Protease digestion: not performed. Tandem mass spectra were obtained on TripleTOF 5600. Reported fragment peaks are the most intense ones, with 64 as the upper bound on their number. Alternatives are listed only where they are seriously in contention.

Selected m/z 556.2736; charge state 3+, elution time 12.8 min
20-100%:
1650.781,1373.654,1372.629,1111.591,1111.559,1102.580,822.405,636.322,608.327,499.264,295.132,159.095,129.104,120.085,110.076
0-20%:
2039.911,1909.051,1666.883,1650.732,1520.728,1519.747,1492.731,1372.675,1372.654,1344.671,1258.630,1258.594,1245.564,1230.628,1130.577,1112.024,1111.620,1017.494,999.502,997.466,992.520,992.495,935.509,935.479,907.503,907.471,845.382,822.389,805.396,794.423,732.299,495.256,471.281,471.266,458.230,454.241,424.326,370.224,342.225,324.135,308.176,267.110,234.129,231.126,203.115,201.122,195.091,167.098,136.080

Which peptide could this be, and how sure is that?
RNVEHWIGHENFE [0.90]

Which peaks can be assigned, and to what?
136.08: b2^2, 295.13: y2, 308.18: internal IGH, 324.14: internal GHE, 342.23: a3, 370.22: b3, 471.27: a4, 499.26: b4, 608.33: a5, 636.32: b5, 732.30: y6, 822.41: b6, 845.38: y7, 907.50: a7, 935.48: b7, 992.50: b8, 1111.56: b9-H2O, 1230.63: a10, 1258.59: b10, 1344.67: a11, 1372.65: b11, 1519.75: b12, 1520.73: b12 iso1

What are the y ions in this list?
y2, y6 and y7.

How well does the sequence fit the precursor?
With a calculated m/z of 556.2622, the error comes to +20.5 ppm.